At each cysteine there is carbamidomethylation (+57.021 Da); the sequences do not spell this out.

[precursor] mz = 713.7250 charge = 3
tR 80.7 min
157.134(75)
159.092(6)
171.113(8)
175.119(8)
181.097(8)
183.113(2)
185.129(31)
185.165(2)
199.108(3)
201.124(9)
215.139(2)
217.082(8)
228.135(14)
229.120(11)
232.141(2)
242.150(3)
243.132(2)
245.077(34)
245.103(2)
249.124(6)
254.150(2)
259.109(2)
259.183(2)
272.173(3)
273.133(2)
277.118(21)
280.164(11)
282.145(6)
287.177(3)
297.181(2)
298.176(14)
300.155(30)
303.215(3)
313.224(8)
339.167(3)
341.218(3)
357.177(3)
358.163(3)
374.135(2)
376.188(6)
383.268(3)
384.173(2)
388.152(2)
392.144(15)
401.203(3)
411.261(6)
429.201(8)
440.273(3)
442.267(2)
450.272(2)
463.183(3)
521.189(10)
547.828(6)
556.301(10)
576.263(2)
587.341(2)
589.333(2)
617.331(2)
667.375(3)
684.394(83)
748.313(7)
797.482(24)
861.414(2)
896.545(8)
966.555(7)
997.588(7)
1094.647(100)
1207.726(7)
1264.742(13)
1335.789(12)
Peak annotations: 303.215 (y2 +RK); 440.273 (y3 +H); 587.341 (y4 +F); 684.394 (y5 +P); 797.482 (y6 +I); 896.545 (y7 +V); 997.588 (y8 +T); 1094.647 (y9 +P); 547.828 (y9++); 1207.726 (y10 +L); 1264.742 (y11 +G); 1335.789 (y12 +A); 185.129 (b2 +AL); 300.155 (b3 +D); 429.201 (b4 +E); 576.263 (b5 +F); 667.375 (y5-NH3); 282.145 (b3-H2O); 157.134 (a2); 401.203 (a4); 171.113 (internal VA); 181.097 (internal PT-H2O); 183.113 (internal TV-H2O); 199.108 (internal PT); 201.124 (internal TV); 217.082 (internal DE-CO); 228.135 (internal VAG); 229.120 (internal LD); 242.150 (internal AGL); 245.077 (internal DE); 249.124 (internal EF-CO); 259.109 (internal EF-H2O); 277.118 (internal EF); 280.164 (internal PTV-H2O); 298.176 (internal PTV); 341.218 (internal VAGL); 357.177 (internal EVAG); 358.163 (internal LDE); 374.135 (internal DEF-H2O); 376.188 (internal FEV); 392.144 (internal DEF); 411.261 (internal LPTV); 521.189 (internal DEFE)
Peptide matches:
* ALDEFEVAGLPTVIPFHRK [50%]
* ALDEFEVAGLPTVLPFHRK [50%]
Neutral mass: 2138.153 Da

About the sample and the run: Source species: Microbacterium sp. The sample: strain: HG3. Proteolysis was carried out with trypsin. The peptides were measured on Q Exactive HF.